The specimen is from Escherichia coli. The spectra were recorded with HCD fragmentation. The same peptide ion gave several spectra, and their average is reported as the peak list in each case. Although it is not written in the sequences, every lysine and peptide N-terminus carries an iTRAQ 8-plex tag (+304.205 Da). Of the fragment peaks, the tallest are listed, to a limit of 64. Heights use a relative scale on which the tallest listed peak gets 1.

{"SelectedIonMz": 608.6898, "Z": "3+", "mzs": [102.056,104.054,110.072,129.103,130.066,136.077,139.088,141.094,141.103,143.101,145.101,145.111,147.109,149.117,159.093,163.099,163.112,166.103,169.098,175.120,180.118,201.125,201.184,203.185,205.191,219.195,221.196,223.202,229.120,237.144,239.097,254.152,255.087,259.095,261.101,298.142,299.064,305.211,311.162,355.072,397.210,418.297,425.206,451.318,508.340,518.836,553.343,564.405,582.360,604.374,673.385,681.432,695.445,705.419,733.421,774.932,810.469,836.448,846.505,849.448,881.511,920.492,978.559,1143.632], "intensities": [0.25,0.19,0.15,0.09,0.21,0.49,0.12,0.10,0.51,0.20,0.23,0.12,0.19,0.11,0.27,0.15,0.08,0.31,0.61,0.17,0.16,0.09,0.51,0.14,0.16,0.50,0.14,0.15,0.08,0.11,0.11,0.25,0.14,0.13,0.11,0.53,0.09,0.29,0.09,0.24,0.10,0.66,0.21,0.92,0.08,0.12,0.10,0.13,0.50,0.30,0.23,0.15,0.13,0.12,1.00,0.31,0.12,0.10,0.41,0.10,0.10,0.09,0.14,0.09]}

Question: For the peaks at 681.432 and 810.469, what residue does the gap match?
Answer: Between the peaks lies a gap of 129.037, matching glutamate (E), for which the residue mass is 129.043.

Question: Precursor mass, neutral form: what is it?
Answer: Mass (neutral) 1823.048 Da, computed as (m/z − 1.00728) × 3.

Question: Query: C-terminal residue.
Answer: Lysine (K)

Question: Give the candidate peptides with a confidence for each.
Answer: LWEIPAEVMK
Est. probability: 0.99

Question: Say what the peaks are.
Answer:
* 102.056 = Imm-E
* 104.054 = Imm-M
* 159.093 = Imm-W
* 298.142 = int PAE
* 305.211 = whole tag
* 397.210 = int PAEV
* 418.297 = b1
* 451.318 = y1
* 582.360 = y2
* 604.374 = b2
* 681.432 = y3
* 705.419 = a3
* 733.421 = b3
* 810.469 = y4
* 846.505 = b4
* 881.511 = y5
* 978.559 = y6
* 1143.632 = b7

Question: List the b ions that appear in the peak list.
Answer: b1, b2, b3, b4 and b7.